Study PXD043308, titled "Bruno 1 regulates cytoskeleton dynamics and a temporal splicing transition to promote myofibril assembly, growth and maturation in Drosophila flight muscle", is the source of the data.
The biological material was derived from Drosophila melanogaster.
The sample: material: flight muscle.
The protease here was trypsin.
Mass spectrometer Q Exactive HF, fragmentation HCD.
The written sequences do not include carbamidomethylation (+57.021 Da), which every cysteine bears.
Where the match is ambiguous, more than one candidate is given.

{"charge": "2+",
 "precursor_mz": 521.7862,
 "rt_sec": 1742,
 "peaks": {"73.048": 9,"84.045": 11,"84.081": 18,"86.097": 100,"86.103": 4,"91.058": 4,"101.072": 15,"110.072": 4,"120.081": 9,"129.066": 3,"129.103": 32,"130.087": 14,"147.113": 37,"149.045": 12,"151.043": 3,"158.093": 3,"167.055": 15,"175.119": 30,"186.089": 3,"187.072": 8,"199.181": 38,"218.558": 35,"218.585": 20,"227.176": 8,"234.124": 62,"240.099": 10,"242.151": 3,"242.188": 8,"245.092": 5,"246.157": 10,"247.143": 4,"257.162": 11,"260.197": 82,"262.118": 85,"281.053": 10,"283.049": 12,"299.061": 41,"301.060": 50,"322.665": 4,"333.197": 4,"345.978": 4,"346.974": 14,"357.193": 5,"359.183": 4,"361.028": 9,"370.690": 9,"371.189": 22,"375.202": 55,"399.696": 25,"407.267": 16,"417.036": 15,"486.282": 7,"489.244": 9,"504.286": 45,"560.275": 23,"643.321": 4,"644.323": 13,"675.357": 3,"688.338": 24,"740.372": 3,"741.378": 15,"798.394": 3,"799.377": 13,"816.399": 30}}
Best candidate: LIQQANEAR [high, 99%]
Modified residues: none
Calculated monoisotopic mass: 1041.5567 Da
Precursor mass error: +1.1 ppm
Bond coverage: 7 of 8
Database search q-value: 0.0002
Protein: Glucosidase 2 subunit beta (GCS2beta, Q9VJD1)
Location: 387-395
Measured neutral mass: 1041.558 Da
Order not shown by the fragments: none
Labelled peaks:
84.045	imm E-H2O
86.097	imm L/I
101.072	imm Q
158.093	y1-NH3
175.119	y1
199.181	a2
227.176	b2
246.157	y2
357.193	y3-H2O
375.202	y3
399.696	y7-H2O²⁺
489.244	y4
560.275	y5
688.338	y6
798.394	y7-H2O
799.377	y7-NH3
816.399	y7